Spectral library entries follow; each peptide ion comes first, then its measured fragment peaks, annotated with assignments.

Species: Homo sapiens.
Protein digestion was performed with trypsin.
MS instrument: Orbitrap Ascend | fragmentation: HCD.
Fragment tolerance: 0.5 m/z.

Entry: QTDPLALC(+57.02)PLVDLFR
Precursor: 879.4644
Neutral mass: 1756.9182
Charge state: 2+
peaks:
143.10: 76
183.15: 31
185.10: 30
214.12: 56
227.09: 20
230.03: 22 (b2)
242.13: 62
327.10: 33 (b3-H2O)
405.18: 52
411.26: 31
416.23: 30
425.13: 41 (b4-NH3)
435.31: 37 (y3)
476.21: 86
503.43: 28
510.35: 34 (y8²⁺)
538.23: 20 (b5-NH3)
550.30: 31 (y4)
589.30: 31
609.32: 28 (b6-NH3)
626.37: 22 (b6)
668.47: 45
781.55: 28
859.53: 86 (y7)
870.50: 44 (parent-H2O²⁺)
873.43: 21
899.61: 25 (b8)
928.57: 46
1019.58: 93 (y8)
1027.57: 24
1039.53: 20
1056.56: 74
1132.65: 100 (y9)
1169.68: 93
1203.63: 76 (y10)
1282.70: 57
1353.74: 33
1413.81: 86 (y12)
1516.84: 50
1528.74: 22 (y13)
END
Probability: 99%